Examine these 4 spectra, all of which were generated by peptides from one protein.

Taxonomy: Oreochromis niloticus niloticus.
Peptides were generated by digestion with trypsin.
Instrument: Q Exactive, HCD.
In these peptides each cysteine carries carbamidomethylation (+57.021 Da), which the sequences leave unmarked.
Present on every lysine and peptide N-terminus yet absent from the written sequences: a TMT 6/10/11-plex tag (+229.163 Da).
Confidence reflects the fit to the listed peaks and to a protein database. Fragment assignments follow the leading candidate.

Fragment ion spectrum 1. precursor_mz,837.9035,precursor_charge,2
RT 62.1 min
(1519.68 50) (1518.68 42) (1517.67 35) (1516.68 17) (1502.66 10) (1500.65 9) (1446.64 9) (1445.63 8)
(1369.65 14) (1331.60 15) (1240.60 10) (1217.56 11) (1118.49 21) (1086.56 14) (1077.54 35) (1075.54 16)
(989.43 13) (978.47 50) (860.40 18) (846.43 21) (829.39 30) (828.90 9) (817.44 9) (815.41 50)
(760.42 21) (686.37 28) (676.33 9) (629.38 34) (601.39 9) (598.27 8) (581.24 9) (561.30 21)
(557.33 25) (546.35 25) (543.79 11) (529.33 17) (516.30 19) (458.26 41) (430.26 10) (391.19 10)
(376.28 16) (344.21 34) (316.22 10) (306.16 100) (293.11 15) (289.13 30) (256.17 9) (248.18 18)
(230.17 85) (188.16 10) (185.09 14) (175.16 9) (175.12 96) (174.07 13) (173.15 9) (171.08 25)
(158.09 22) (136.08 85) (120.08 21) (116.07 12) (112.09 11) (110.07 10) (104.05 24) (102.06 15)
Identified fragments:
| m/z | ion |
|---|---|
| 175.12 | y1 |
| 306.16 | y2 |
| 598.27 | y4 |
| 860.40 | y6 |
| 989.43 | y7 |
| 1118.49 | y8 |
| 1217.56 | y9 |
| 1331.60 | y10 |
| 344.21 | b1 |
| 458.26 | b2 |
| 557.33 | b3 |
| 686.37 | b4 |
| 815.41 | b5 |
| 978.47 | b6 |
| 1077.54 | b7 |
| 1240.60 | b8 |
| 1369.65 | b9 |
| 158.09 | y1-NH3 |
| 289.13 | y2-NH3 |
| 581.24 | y4-NH3 |
| 316.22 | a1 |
| 430.26 | a2 |
| 529.33 | a3 |
| 828.90 | precursor-H2O^2 |
| 829.39 | precursor-NH3^2 |
| 293.11 | int EY |
| 102.06 | imm. E |
| 104.05 | imm. M |
| 112.09 | imm. R-NH3 |
| 136.08 | imm. Y |
| 230.17 | cleaved tag |
Best candidate: NNVEEYVYEMR
Match probability: 99%

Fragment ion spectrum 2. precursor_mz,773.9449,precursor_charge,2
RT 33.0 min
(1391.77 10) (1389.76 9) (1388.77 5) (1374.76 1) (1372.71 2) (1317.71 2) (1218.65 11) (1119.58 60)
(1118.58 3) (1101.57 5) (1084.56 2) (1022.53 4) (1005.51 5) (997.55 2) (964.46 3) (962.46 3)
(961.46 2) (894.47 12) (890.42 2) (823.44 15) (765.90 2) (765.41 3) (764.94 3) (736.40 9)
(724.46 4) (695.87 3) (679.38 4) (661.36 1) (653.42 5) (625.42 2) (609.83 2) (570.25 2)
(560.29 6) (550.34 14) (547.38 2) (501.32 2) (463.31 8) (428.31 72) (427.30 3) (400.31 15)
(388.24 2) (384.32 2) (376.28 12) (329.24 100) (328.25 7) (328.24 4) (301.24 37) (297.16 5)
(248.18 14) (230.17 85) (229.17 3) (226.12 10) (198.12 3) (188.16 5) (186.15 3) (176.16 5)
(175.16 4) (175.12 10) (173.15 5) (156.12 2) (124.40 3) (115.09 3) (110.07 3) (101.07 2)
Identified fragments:
| m/z | ion |
|---|---|
| 376.28 | y1 |
| 463.31 | y2 |
| 550.34 | y3 |
| 679.38 | y4 |
| 736.40 | y5 |
| 823.44 | y6 |
| 894.47 | y7 |
| 1022.53 | y8 |
| 1119.58 | y9 |
| 560.29 | y9^2 |
| 1218.65 | y10 |
| 609.83 | y10^2 |
| 329.24 | b1 |
| 428.31 | b2 |
| 653.42 | b4 |
| 724.46 | b5 |
| 997.55 | b8 |
| 1005.51 | y8-NH3 |
| 1101.57 | y9-H2O |
| 301.24 | a1 |
| 400.31 | a2 |
| 625.42 | a4 |
| 764.94 | precursor-H2O^2 |
| 198.12 | int PQ-CO |
| 226.12 | int PQ |
| 297.16 | int PQA |
| 570.25 | int PQASGE |
| 101.07 | imm. Q |
| 230.17 | cleaved tag |
Best candidate: VVPQASGESSK
Match probability: 99%

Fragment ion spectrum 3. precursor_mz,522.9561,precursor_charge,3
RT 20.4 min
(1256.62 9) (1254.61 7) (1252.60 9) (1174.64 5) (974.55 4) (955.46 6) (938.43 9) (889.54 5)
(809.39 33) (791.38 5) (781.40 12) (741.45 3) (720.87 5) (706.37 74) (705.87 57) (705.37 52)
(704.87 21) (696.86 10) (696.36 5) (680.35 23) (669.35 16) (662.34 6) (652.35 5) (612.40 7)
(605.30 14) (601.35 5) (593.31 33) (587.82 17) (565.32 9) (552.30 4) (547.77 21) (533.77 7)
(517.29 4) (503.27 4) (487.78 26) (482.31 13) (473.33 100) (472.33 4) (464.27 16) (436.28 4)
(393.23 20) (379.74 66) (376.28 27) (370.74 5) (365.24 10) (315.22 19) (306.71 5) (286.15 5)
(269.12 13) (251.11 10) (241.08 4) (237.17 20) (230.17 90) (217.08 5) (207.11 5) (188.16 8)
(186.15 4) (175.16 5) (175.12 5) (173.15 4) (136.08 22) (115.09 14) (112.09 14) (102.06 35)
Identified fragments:
| m/z | ion |
|---|---|
| 376.28 | y1 |
| 473.33 | y2 |
| 237.17 | y2^2 |
| 315.22 | y3^2 |
| 379.74 | y4^2 |
| 974.55 | y6 |
| 487.78 | y6^2 |
| 552.30 | y7^2 |
| 1174.64 | y8 |
| 587.82 | y8^2 |
| 393.23 | b1 |
| 464.27 | b2 |
| 593.31 | b3 |
| 680.35 | b4 |
| 809.39 | b5 |
| 938.43 | b6 |
| 547.77 | b7^2 |
| 612.40 | y3-NH3 |
| 306.71 | y3-NH3^2 |
| 741.45 | y4-NH3 |
| 370.74 | y4-H2O^2 |
| 662.34 | b4-H2O |
| 791.38 | b5-H2O |
| 365.24 | a1 |
| 436.28 | a2 |
| 565.32 | a3 |
| 652.35 | a4 |
| 781.40 | a5 |
| 217.08 | int ES |
| 286.15 | int ER |
| 102.06 | imm. E |
| 112.09 | imm. R-NH3 |
| 136.08 | imm. Y |
| 230.17 | cleaved tag |
Best candidate: YAESEERPK
Match probability: 99%

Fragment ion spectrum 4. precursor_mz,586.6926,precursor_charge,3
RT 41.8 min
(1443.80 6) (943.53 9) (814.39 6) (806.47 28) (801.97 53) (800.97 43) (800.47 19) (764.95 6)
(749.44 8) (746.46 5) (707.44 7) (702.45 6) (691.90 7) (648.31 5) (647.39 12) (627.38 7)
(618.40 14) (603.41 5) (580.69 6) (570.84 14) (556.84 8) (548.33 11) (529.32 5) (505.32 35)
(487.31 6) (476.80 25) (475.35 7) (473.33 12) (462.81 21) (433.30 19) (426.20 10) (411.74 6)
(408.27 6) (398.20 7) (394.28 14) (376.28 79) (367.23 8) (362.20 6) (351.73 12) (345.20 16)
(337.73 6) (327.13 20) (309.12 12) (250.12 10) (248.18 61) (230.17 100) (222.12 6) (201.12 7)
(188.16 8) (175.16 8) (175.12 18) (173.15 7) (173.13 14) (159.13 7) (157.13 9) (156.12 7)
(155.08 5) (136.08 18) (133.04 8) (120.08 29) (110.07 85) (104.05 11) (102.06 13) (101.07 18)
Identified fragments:
| m/z | ion |
|---|---|
| 376.28 | y1 |
| 505.32 | y2 |
| 618.40 | y3 |
| 749.44 | y4 |
| 806.47 | y5 |
| 943.53 | y6 |
| 707.44 | y8^2 |
| 345.20 | b1 |
| 702.45 | b2 |
| 351.73 | b2^2 |
| 408.27 | b3^2 |
| 476.80 | b4^2 |
| 570.84 | b6^2 |
| 627.38 | b7^2 |
| 691.90 | b8^2 |
| 487.31 | y2-H2O |
| 580.69 | precursor-H2O^3 |
| 102.06 | imm. E |
| 104.05 | imm. M |
| 110.07 | imm. H |
| 230.17 | cleaved tag |
Best candidate: DKLHGMLEK
Match probability: 99%

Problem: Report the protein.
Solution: Heat shock protein 4b (HSPA4, A0A669EYP9).

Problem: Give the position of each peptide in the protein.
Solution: VVPQASGESSK (506-516), NNVEEYVYEMR (656-666), DKLHGMLEK (667-675), YAESEERPK (725-733).

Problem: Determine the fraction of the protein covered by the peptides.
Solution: Out of 877 residues, 40; that is 5%.